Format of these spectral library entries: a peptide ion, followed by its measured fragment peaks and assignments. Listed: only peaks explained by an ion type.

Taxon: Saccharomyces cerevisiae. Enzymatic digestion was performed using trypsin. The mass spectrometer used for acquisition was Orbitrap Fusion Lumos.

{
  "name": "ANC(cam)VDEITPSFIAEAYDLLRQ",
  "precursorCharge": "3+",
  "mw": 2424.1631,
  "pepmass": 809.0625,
  "peaks": [[186.087,9,"b2"],[303.177,32,"y2"],[314.150,7,"internal PSF-H2O"],[332.161,13,"internal PSF"],[346.118,25,"b3"],[404.221,8,"y6(2+)"],[416.262,28,"y3"],[445.187,7,"b4"],[445.244,13,"internal PSFI"],[504.177,9,"internal C(cam)VDE"],[516.280,11,"internal PSFIA"],[529.345,27,"y4"],[560.214,8,"b5"],[644.372,45,"y5"],[645.324,17,"internal PSFIAE"],[689.254,16,"b6"],[761.900,7,"y13(2+)"],[762.399,8,"y13(2+)+i"],[774.342,30,"a7"],[785.313,14,"b7-NH3"],[802.340,27,"b7"],[807.435,100,"y6"],[878.472,61,"y7"],[885.375,12,"b8-H2O"],[886.363,17,"b8-NH3"],[903.388,31,"b8"],[1007.514,51,"y8"],[1069.460,10,"b10-H2O"],[1070.464,12,"b10-H2O+i"],[1078.552,100,"y9"],[1087.476,9,"b10"],[1191.636,29,"y10"],[1234.540,25,"b11"],[1522.785,16,"y13"]]
}
Certainty: confident, 99%

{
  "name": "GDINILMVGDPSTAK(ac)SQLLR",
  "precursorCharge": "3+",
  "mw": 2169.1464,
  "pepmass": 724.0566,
  "peaks": [[175.119,28,"y1"],[272.124,13,"internal VGD"],[286.140,12,"b3"],[288.203,15,"y2"],[341.218,16,"internal INI"],[383.156,9,"b4-NH3"],[400.182,32,"b4"],[401.287,18,"y3"],[403.164,15,"internal MVGD"],[485.272,15,"a5"],[496.240,29,"b5-NH3"],[513.267,45,"b5"],[529.346,18,"y4"],[571.830,100,"y10(2+)"],[616.378,85,"y5"],[620.336,16,"y11-H2O(2+)"],[626.351,21,"b6"],[707.389,18,"y13(2+)"],[757.391,16,"b7"],[772.908,12,"y14(2+)"],[786.483,58,"y6"],[856.460,17,"b8"],[857.520,51,"y7"],[958.568,43,"y8"],[1045.599,27,"y9"],[1142.652,77,"y10"],[1257.684,10,"y11"],[1314.701,26,"y12"]]
}
Certainty: fairly confident, 90%

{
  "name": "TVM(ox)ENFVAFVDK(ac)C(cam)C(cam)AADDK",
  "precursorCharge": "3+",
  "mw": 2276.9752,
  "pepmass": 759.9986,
  "peaks": [[173.128,19,"a2"],[191.118,7,"internal AF-CO"],[201.123,5,"b2"],[219.113,4,"internal AF"],[262.140,24,"y2"],[277.085,6,"internal M(ox)E"],[286.140,10,"internal DK(ac)"],[348.159,5,"b3"],[362.171,5,"internal FVD"],[377.167,22,"y3"],[385.208,5,"internal VDK(ac)"],[391.128,9,"internal M(ox)EN"],[392.106,4,"internal C(cam)C(cam)A"],[420.155,4,"y7(2+)"],[446.170,6,"internal DK(ac)C(cam)"],[448.204,21,"y4"],[477.201,5,"b4"],[505.208,9,"y8(2+)"],[519.241,19,"y5"],[538.197,9,"internal M(ox)ENF"],[562.721,7,"y9(2+)"],[591.244,8,"b5"],[612.255,9,"y10(2+)"],[679.271,29,"y6"],[685.790,7,"y11(2+)"],[710.317,3,"a6"],[720.302,14,"b6-H2O"],[721.286,7,"b6-NH3"],[738.313,38,"b6"],[819.370,8,"b7-H2O"],[820.356,7,"b7-NH3"],[822.276,5,"y7-NH3"],[837.381,12,"b7"],[839.302,60,"y7"],[844.420,4,"b8-CH4SO"],[890.407,16,"b8-H2O"],[891.394,14,"b8-NH3"],[908.418,31,"b8"],[1009.407,31,"y8"],[1037.475,5,"b9-H2O"],[1055.486,14,"b9"],[1106.424,6,"y9-H2O"],[1124.434,100,"y9"],[1154.555,5,"b10"],[1205.491,3,"y10-H2O"],[1223.502,37,"y10"],[1370.570,17,"y11"],[1441.607,19,"y12"]]
}
Certainty: fairly confident, 90%